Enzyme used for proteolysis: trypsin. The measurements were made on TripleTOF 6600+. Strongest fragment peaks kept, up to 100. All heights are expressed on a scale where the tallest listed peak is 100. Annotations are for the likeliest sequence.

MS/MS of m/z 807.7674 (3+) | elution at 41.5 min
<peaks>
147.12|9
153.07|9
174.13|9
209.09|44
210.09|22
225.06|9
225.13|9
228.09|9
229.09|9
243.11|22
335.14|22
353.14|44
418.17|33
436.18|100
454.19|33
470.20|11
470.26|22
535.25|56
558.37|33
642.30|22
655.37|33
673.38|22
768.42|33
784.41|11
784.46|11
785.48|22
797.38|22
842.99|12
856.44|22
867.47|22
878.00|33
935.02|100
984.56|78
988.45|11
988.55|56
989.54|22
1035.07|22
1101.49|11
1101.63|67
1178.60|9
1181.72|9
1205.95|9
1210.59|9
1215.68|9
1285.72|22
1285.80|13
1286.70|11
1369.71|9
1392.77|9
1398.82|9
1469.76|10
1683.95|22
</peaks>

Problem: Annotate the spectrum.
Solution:
558.37 y_5
673.38 y_6
988.55 y_9
1101.63 y_10
1285.72 y_12
1398.82 y_13
1683.95 y_16
878.00 y_17(2+)
935.02 y_18(2+)
984.56 y_19(2+)
1035.07 y_20(2+)
209.09 b_2
353.14 b_4
454.19 b_5
655.37 y_6-H2O
335.14 b_4-H2O
436.18 b_5-H2O
535.25 b_6-H2O
243.11 internal NAG

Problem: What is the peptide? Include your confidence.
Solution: [Gln->pyro-Glu]-QPGSTVNAGDILAILSLDDPSKVK, firm

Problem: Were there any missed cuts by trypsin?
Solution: The peptide has 1, after K22.

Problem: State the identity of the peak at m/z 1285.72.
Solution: The peak at m/z 1285.72 is y_12: the last 12 residues (AILSLDDPSKVK), charge 1+.

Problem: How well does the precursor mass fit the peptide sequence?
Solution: A theoretical m/z of 807.7672 puts the error at +0.2 ppm.

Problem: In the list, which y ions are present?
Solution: y5, y6, y9, y10, y12, y13, y16, y17, y18, y19 and y20.